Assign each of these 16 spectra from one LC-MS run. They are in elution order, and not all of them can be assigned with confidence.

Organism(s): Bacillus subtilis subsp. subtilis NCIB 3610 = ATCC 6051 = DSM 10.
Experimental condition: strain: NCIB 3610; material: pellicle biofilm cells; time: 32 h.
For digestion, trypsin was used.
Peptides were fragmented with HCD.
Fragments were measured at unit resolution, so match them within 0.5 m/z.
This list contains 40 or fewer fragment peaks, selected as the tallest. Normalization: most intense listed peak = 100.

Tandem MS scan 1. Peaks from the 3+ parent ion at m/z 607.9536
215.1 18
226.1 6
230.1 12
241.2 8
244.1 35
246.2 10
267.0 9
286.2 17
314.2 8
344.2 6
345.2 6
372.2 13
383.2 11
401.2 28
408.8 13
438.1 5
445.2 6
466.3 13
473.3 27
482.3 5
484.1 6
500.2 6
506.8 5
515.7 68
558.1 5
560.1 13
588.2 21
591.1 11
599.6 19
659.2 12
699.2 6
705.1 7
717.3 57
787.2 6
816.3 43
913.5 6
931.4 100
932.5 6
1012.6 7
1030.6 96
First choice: HEFPINGQDYHTHAR
Confidence in the match: 90%
Modifications: none
Monoisotopic mass: 1820.8343 Da
Precursor mass error: +2.6 ppm
Explained intensity: 11%
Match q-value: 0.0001
Order not shown by the fragments: H1-E2, N6-H11, A14-R15
Ion assignments: 246.2 -> y2; 383.2 -> y3; 484.1 -> y4; 599.6 -> y10++; 438.1 -> y11+++; 705.1 -> y12++; 267.0 -> b2; 466.3 -> y4-H2O

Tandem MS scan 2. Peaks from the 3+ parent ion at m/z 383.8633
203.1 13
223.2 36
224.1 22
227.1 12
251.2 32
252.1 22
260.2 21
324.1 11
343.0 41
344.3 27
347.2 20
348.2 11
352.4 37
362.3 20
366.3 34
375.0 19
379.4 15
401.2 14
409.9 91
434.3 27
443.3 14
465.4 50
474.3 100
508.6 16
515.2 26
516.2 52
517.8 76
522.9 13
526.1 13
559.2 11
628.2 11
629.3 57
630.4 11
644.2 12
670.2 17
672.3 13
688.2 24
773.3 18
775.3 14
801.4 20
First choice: DSEDRLSSLK
Confidence in the match: 99%
Modifications: none
Monoisotopic mass: 1148.5673 Da
Precursor mass error: +0.6 ppm
Explained intensity: 35%
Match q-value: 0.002
Order not shown by the fragments: R5-L6, L9-K10
Ion assignments: 260.2 -> y2; 347.2 -> y3; 434.3 -> y4; 352.4 -> y6++; 409.9 -> y7++; 474.3 -> y8++; 517.8 -> y9++; 203.1 -> b2

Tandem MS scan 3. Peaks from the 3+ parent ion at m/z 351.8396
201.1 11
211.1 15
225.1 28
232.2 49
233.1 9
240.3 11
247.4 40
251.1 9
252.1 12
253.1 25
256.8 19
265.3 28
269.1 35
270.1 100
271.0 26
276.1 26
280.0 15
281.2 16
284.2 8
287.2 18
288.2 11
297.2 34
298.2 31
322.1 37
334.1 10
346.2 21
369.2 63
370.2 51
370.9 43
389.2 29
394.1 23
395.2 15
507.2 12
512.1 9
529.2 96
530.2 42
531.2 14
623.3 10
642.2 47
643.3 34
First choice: QWPLC[Carbamidomethyl]HGR
Confidence in the match: 99%
Modifications: carbamidomethylation on C5
Monoisotopic mass: 1052.4974 Da
Precursor mass error: -0.4 ppm
Explained intensity: 41%
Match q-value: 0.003
Order not shown by the fragments: Q1-W2, G7-R8
Ion assignments: 232.2 -> y2; 369.2 -> y3; 529.2 -> y4; 265.3 -> y4++; 642.2 -> y5; 322.1 -> y5++; 247.4 -> y6+++; 394.1 -> b3-H2O; 287.2 -> a2; 346.2 -> precursor-H2O+++; 530.2 -> y4 isotope

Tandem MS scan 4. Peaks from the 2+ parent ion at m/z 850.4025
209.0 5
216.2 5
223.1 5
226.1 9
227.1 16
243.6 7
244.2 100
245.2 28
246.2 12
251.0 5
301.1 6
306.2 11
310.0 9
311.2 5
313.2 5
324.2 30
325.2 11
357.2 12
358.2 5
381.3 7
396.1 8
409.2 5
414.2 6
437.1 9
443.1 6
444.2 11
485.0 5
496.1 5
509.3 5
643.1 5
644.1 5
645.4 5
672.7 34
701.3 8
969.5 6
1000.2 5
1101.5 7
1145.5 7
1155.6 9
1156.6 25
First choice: GEHIYTGYFEQEVK
Confidence in the match: 90%
Modifications: none
Monoisotopic mass: 1698.7890 Da
Precursor mass error: +0.9 ppm
Explained intensity: 16%
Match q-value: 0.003
Order not shown by the fragments: G1-H3, Y5-T6, G7-K14
Ion assignments: 324.2 -> b3; 437.1 -> b4; 701.3 -> b6; 357.2 -> y3-H2O; 306.2 -> b3-H2O; 409.2 -> a4

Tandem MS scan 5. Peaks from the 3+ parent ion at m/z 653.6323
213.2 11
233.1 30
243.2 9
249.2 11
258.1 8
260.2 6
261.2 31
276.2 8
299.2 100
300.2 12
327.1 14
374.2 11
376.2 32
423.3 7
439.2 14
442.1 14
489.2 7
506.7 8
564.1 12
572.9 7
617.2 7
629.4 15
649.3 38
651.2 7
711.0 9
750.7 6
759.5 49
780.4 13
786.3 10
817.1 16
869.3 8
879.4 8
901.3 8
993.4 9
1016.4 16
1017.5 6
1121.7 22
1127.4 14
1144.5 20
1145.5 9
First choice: YYDPYIQDDHPLYEK
Confidence in the match: 99%
Modifications: none
Monoisotopic mass: 1957.8734 Da
Precursor mass error: +0.8 ppm
Explained intensity: 60%
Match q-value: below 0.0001
Order not shown by the fragments: P11-L12, E14-K15
Ion assignments: 276.2 -> y2; 439.2 -> y3; 649.3 -> y5; 786.3 -> y6; 901.3 -> y7; 1016.4 -> y8; 1144.5 -> y9; 572.9 -> y9++; 629.4 -> y10++; 711.0 -> y11++; 759.5 -> y12++; 506.7 -> y12+++; 817.1 -> y13++; 327.1 -> b2; 442.1 -> b3; 258.1 -> y2-H2O; 1127.4 -> y9-NH3; 299.2 -> a2; 1017.5 -> y8 isotope; 1145.5 -> y9 isotope

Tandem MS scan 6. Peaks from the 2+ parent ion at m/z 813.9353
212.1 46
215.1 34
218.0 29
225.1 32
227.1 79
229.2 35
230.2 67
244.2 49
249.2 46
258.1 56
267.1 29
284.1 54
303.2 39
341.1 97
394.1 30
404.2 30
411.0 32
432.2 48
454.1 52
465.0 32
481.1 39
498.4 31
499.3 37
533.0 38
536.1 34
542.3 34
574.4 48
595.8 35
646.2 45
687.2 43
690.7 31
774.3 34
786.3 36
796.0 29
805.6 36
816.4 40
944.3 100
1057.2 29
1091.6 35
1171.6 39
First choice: TKPENIQEIAAWAR
Confidence in the match: 99%
Modifications: none
Monoisotopic mass: 1625.8526 Da
Precursor mass error: +2.1 ppm
Explained intensity: 27%
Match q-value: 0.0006
Order not shown by the fragments: T1-K2, P3-E4, W12-R14
Ion assignments: 432.2 -> y3; 574.4 -> y5; 687.2 -> y6; 816.4 -> y7; 944.3 -> y8; 1057.2 -> y9; 1171.6 -> y10; 230.2 -> b2; 212.1 -> b2-H2O

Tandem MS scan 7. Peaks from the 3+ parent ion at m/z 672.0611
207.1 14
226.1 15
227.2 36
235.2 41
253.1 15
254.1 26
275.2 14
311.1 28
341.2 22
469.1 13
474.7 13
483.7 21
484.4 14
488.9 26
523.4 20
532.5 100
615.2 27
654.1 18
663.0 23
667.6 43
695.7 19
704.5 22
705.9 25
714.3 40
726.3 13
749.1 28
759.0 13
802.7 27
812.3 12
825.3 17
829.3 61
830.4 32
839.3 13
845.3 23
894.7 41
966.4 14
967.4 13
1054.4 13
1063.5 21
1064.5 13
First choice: LIVATGSSPHILPIPGADKK
Confidence in the match: 90%
Modifications: none
Monoisotopic mass: 2013.1623 Da
Precursor mass error: -0.4 ppm
Explained intensity: 20%
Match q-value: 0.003
Order not shown by the fragments: A4-T5, G6-L12, P13-I14, G16-D18
Ion assignments: 275.2 -> y2; 615.2 -> y6; 825.3 -> y8; 759.0 -> y15++; 845.3 -> y17++; 894.7 -> y18++; 227.2 -> b2; 749.1 -> b15++

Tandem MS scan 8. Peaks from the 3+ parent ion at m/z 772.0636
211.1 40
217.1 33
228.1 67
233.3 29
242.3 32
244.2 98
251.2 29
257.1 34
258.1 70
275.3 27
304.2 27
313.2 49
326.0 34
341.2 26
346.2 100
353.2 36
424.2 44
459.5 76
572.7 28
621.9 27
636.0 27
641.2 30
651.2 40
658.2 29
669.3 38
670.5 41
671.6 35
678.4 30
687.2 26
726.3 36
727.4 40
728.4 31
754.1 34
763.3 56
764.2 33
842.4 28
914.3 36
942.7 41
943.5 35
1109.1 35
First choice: VAGITVHYVDEGMDTGPIIAQK
Confidence in the match: 90%
Modifications: none
Monoisotopic mass: 2313.1675 Da
Precursor mass error: +0.6 ppm
Explained intensity: 31%
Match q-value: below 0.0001
Order not shown by the fragments: V1-G3, T5-H7, Y8-M13, D14-T15, P17-I18, Q21-K22
Ion assignments: 275.3 -> y2; 346.2 -> y3; 459.5 -> y4; 669.3 -> y6; 726.3 -> y7; 942.7 -> y9; 228.1 -> b3; 341.2 -> b4; 678.4 -> b7; 687.2 -> b13++; 257.1 -> y2-H2O

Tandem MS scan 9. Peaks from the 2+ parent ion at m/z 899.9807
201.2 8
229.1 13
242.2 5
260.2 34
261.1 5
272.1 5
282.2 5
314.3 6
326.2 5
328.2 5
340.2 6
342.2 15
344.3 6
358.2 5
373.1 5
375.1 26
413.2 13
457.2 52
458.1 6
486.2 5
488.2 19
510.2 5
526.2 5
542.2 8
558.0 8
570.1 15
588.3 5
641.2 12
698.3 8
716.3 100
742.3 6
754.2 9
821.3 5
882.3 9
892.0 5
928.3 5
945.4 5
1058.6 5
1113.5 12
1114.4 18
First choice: NREEVLGEADVVLDIK
Confidence in the match: 90%
Modifications: none
Monoisotopic mass: 1797.9472 Da
Precursor mass error: -0.2 ppm
Explained intensity: 22%
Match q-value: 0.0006
Order not shown by the fragments: N1-L6, G7-D10, I15-K16
Ion assignments: 260.2 -> y2; 375.1 -> y3; 488.2 -> y4; 1058.6 -> y10; 1113.5 -> b10; 242.2 -> y2-H2O; 358.2 -> y3-NH3

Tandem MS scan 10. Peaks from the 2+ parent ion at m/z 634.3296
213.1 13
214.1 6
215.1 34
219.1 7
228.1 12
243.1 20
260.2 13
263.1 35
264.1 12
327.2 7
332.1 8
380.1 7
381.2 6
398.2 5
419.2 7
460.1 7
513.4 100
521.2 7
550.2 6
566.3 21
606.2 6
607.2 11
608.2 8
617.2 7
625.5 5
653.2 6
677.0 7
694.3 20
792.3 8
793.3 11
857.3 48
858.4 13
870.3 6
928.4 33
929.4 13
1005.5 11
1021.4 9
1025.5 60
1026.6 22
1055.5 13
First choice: LEPAYQFMLR
Confidence in the match: 99%
Modifications: none
Monoisotopic mass: 1266.6431 Da
Precursor mass error: +1.2 ppm
Explained intensity: 61%
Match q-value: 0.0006
Order not shown by the fragments: L1-E2, M8-R10
Ion assignments: 419.2 -> y3; 566.3 -> y4; 694.3 -> y5; 857.3 -> y6; 928.4 -> y7; 1025.5 -> y8; 513.4 -> y8++; 243.1 -> b2; 215.1 -> a2; 625.5 -> precursor-H2O++; 858.4 -> y6 isotope; 929.4 -> y7 isotope; 1026.6 -> y8 isotope

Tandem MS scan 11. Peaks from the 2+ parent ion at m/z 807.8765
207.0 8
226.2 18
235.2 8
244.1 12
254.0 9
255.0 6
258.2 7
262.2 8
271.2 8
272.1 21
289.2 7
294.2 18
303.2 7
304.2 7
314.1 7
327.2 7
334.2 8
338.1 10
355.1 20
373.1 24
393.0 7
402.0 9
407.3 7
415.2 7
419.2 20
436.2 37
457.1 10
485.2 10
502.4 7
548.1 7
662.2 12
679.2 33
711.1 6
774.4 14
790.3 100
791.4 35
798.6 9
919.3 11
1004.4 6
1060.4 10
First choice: QAAYDNETEWLFK
Confidence in the match: 90%
Modifications: none
Monoisotopic mass: 1613.7362 Da
Precursor mass error: +1.4 ppm
Explained intensity: 11%
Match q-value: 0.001
Order not shown by the fragments: Q1-A3, Y4-W10, F12-K13
Ion assignments: 294.2 -> y2; 407.3 -> y3; 271.2 -> b3; 254.0 -> b3-NH3; 774.4 -> b7-H2O; 1004.4 -> b9-H2O

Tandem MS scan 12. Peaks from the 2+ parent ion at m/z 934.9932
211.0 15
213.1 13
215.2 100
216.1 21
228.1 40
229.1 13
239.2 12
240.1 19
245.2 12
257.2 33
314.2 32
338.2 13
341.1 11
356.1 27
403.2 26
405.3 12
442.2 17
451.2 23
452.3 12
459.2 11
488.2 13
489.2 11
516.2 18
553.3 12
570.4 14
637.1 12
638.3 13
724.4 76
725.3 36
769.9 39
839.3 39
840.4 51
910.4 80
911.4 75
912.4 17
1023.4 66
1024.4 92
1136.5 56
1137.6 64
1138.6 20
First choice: TLVQQYLLADSGELYR
Confidence in the match: 99%
Modifications: none
Monoisotopic mass: 1867.9680 Da
Precursor mass error: +2.1 ppm
Explained intensity: 45%
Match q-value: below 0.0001
Order not shown by the fragments: T1-L2, G12-E13, Y15-R16
Ion assignments: 338.2 -> y2; 451.2 -> y3; 637.1 -> y5; 724.4 -> y6; 839.3 -> y7; 910.4 -> y8; 1023.4 -> y9; 1136.5 -> y10; 215.2 -> b2; 314.2 -> b3; 442.2 -> b4; 570.4 -> b5; 553.3 -> b5-NH3; 725.3 -> y6 isotope

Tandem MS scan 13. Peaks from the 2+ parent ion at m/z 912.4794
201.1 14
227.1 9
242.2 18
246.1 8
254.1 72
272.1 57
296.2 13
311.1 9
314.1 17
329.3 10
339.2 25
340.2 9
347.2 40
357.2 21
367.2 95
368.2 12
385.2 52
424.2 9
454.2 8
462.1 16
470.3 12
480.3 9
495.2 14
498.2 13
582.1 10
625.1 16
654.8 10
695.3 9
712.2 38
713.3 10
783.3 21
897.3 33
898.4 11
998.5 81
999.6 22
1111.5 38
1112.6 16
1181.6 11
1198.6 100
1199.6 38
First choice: AISIIQSLTNASYDTAR
Confidence in the match: 99%
Modifications: none
Monoisotopic mass: 1822.9425 Da
Precursor mass error: +1.0 ppm
Explained intensity: 78%
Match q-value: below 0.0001
Order not shown by the fragments: A1-S3, S12-Y13, A16-R17
Ion assignments: 246.1 -> y2; 347.2 -> y3; 462.1 -> y4; 712.2 -> y6; 783.3 -> y7; 897.3 -> y8; 998.5 -> y9; 1111.5 -> y10; 1198.6 -> y11; 272.1 -> b3; 385.2 -> b4; 498.2 -> b5; 713.3 -> b7; 329.3 -> y3-H2O; 654.8 -> y12-H2O++; 254.1 -> b3-H2O; 367.2 -> b4-H2O; 480.3 -> b5-H2O; 695.3 -> b7-H2O; 1181.6 -> b12-H2O; 357.2 -> a4; 470.3 -> a5; 368.2 -> b4-H2O isotope; 898.4 -> y8 isotope; 999.6 -> y9 isotope

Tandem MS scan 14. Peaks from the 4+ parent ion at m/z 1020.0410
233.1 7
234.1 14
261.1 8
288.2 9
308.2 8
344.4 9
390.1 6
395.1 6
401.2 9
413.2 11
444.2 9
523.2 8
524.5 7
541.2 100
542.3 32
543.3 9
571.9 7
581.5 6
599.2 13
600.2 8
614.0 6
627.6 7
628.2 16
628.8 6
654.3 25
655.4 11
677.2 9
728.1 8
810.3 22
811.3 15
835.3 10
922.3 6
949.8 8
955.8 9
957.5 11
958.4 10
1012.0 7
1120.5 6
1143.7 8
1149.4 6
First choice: AAYPIHM[Oxidation]INNIVTPSMAGHPSAIVFLTADAFGVLPPISK
Confidence in the match: 65%
Next best: AAYPIHMINNIVTPSM[Oxidation]AGHPSAIVFLTADAFGVLPPISK (25%)
Ion assignments for the first candidate: 234.1 -> y2; 444.2 -> y4; 541.2 -> y5; 654.3 -> y6; 810.3 -> y8; 957.5 -> y9; 1143.7 -> y11; 401.2 -> b7++; 628.2 -> b11++; 677.2 -> b12++; 728.1 -> b13++; 523.2 -> y5-H2O; 542.3 -> y5 isotope; 655.4 -> y6 isotope

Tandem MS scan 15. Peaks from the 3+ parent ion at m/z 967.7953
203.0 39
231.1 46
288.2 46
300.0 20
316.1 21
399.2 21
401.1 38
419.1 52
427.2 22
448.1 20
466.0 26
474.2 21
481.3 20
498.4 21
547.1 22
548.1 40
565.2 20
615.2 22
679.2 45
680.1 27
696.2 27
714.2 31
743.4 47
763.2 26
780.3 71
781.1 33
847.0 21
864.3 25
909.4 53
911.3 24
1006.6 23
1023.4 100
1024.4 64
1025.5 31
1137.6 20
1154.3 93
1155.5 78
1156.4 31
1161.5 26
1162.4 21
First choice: VMSTPVVGQFDPAFTGIMNETMEMLR
Confidence in the match: 90%
Modifications: none
Monoisotopic mass: 2900.3581 Da
Precursor mass error: +2.1 ppm
Explained intensity: 71%
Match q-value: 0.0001
Order not shown by the fragments: V1-M2, S3-V6, G8-D11, P12-I17, E23-M24, L25-R26
Ion assignments: 288.2 -> y2; 548.1 -> y4; 679.2 -> y5; 780.3 -> y6; 909.4 -> y7; 1023.4 -> y8; 1154.3 -> y9; 231.1 -> b2; 615.2 -> b6; 714.2 -> b7; 1161.5 -> b11; 763.2 -> y6-NH3; 300.0 -> b3-H2O; 696.2 -> b7-H2O; 203.0 -> a2; 743.4 -> a8; 401.1 -> y3-H2O or b4-H2O; 419.1 -> b4 or y3; 781.1 -> y6 isotope; 1024.4 -> y8 isotope; 1155.5 -> y9 isotope; 1162.4 -> b11 isotope

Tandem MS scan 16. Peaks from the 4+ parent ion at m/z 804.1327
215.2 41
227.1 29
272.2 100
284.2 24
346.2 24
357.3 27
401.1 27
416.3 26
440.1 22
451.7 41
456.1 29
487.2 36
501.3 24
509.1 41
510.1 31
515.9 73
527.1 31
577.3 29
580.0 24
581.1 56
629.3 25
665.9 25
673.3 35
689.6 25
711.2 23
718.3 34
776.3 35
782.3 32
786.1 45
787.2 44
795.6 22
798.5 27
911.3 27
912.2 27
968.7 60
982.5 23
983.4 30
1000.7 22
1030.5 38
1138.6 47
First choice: TLLQVTLEDAMDADETFEMLM[Oxidation]GDKVEPR
Confidence in the match: 30%
Next best: TLLQVTLEDAMDADETFEM[Oxidation]LMGDKVEPR (20%); TLLQVTLEDAM[Oxidation]DADETFEMLMGDKVEPR (5%)
Ion assignments for the first candidate: 272.2 -> y2; 401.1 -> y3; 1000.7 -> y26+++; 215.2 -> b2; 456.1 -> b4; 665.9 -> b12++